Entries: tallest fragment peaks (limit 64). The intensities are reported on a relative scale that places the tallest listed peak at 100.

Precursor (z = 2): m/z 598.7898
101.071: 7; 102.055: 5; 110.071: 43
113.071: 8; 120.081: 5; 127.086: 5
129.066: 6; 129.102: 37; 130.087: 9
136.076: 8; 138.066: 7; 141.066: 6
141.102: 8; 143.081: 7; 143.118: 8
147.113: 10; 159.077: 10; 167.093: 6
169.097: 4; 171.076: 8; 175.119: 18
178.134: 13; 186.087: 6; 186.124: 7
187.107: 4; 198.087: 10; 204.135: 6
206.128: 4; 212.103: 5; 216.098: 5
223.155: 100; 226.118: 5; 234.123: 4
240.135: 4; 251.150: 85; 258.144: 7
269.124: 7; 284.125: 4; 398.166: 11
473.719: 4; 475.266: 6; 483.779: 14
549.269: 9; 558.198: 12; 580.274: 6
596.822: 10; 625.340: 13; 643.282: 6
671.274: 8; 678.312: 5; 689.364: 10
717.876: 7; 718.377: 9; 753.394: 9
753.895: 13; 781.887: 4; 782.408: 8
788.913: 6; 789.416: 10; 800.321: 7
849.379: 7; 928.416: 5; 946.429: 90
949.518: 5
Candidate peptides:
  HLPGNEC[Carbamidomethyl]IEK	0.99
Modifications: carbamidomethylation on C7
Theoretical neutral mass: 1195.5656 Da
Cleavages seen: 5 of 9
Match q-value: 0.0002
Stretches of unproven order: H1-L2, G4-N5, C7-E9
Marked peaks:
102.055 imm. E
110.071 imm. H
129.102 y1-H2O+
130.087 y1-NH3+
147.113 y1+
223.155 a2+
251.150 b2+
258.144 y2-H2O+
269.124 int PGN
398.166 int PGNE
473.719 y8++
549.269 y4+
558.198 int PGNEC[Carbamidomethyl]
678.312 y5+
849.379 y7+
928.416 y8-H2O+
946.429 y8+

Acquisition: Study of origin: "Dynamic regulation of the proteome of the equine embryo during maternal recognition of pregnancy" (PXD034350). Taxon: Equus caballus. Peptides were produced with trypsin as the protease. The measurements used Q Exactive HF as the mass spectrometer and HCD for fragmentation.